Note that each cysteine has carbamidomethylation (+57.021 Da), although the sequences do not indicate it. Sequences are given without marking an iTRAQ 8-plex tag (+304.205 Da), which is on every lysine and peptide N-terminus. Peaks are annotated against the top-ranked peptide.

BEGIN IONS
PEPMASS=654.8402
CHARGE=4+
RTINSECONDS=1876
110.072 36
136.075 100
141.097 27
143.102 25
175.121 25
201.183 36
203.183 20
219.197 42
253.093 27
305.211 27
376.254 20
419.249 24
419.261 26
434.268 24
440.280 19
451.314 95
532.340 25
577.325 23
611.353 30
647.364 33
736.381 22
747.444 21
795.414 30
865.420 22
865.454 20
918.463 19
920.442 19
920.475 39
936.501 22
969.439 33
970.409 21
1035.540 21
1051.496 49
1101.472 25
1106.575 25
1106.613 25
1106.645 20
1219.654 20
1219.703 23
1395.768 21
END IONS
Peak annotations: 451.314 y1 +K | 611.353 y2 +C | 419.261 b1 +N | 532.340 b2 +L | 647.364 b3 +D | 936.501 b6 +STT | 1106.613 b8 +VA | 1219.703 b9 +I | 736.381 b11++ +HD | 865.420 b13++ +EE | 110.072 immonium H | 136.075 immonium Y
ID: NLDSTTVAIHDEEIYCK [high]
Elemental formula: C99[13C]14H182N28[15N]2O38S
Calculated monoisotopic mass: 2615.3362 Da
Backbone bonds with an ion: 10 of 16
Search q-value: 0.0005
Source protein: Cysteine and glycine-rich protein 2 (CSRP2, A0ABI7WVF4)
Position in protein: 55-71
Organism: Felis catus
Observed mass: 2615.332 Da
Residues whose order the peaks leave open: S4-T6, V7-A8, H10-D11, I14-Y15

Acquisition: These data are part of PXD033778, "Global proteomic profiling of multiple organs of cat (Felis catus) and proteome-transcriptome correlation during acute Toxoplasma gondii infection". The analysed material came from Felis catus. Proteins were digested with trypsin. The experiment used TripleTOF 5600 as its mass spectrometer.